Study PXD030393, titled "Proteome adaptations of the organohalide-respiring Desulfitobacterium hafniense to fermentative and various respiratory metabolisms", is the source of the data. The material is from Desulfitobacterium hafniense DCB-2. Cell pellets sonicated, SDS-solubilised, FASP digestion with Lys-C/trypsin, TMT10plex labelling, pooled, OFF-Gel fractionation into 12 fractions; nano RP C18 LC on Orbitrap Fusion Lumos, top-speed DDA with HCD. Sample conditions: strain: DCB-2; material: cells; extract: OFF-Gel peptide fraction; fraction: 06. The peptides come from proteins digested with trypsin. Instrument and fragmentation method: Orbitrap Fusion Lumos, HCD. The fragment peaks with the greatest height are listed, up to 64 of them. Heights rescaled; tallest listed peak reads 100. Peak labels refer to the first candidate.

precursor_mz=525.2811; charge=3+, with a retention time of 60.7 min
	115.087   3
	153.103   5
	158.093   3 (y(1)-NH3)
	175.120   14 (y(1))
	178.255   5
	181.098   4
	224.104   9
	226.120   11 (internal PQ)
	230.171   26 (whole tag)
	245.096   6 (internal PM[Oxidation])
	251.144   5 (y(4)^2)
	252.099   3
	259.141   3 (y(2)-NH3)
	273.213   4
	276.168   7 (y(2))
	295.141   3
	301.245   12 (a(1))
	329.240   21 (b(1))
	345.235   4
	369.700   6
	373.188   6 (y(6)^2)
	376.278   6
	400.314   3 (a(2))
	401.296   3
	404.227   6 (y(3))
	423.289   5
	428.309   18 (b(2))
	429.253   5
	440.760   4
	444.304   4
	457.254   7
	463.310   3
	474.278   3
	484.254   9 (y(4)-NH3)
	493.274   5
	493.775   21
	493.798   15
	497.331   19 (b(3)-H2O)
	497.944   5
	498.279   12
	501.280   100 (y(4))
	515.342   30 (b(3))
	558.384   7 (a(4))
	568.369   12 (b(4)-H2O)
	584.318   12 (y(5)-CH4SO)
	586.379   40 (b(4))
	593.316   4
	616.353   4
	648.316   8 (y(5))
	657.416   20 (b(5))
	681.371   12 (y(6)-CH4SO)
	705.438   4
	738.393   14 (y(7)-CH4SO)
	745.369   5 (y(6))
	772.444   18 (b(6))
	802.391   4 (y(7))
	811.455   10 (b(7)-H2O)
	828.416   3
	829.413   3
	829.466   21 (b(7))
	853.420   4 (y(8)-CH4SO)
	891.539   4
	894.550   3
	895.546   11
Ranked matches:
#1 [TMT6plex]-VVSAADGPM[Oxidation]PQTR, 0.98
PTMs: a TMT 6/10/11-plex tag on the N-terminus and oxidation on M9
Elemental formula: C63[13C]4H113N18[15N]O22S
Calculated monoisotopic mass: 1572.8133 Da
Share of listed intensity explained: 73%
Source protein: Elongation factor Tu (tuf, B8G1W4)
Residues the ladder does not order: none